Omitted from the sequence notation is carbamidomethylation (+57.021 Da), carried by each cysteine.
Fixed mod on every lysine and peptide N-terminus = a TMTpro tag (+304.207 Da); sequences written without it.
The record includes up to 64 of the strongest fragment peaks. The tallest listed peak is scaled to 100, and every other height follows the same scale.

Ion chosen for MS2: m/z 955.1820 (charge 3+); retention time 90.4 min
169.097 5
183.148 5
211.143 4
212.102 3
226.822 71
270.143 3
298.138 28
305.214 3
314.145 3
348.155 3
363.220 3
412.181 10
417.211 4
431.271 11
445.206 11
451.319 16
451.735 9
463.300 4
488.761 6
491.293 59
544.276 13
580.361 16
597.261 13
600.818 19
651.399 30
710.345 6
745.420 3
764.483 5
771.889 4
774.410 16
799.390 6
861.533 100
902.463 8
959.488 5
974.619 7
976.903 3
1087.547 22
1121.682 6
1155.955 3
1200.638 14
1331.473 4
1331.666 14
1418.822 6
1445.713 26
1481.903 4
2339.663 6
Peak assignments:
  169.10 int PA
  183.15 int IP-CO
  211.14 int IP
  212.10 int NP
  298.14 int PAE
  305.21 intact tag
  314.15 int QGQ
  348.16 int AEF
  412.18 int PGEQ
  431.27 y5++
  445.21 int PAEF
  451.32 y1
  463.30 a1
  491.29 b1
  580.36 y2
  597.26 int PGEQGQ
  651.40 y3
  764.48 y4
  774.41 b4
  861.53 y5
  902.46 b5
  959.49 b6
  974.62 y6
  1087.55 b7
  1121.68 y7
  1200.64 b8
  1331.67 b9
  1418.82 y10
  1445.71 b10
Call: WPGEQGQIMNPAEFIPLAEK - 0.99
Error: +0.2 ppm; Matched intensity: 73%; Precursor neutral mass: 2862.524 Da; Residues whose order the peaks leave open: P2-E4, P11-E13

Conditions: Digestion of the proteins employed trypsin. Instrument: Orbitrap Fusion Lumos.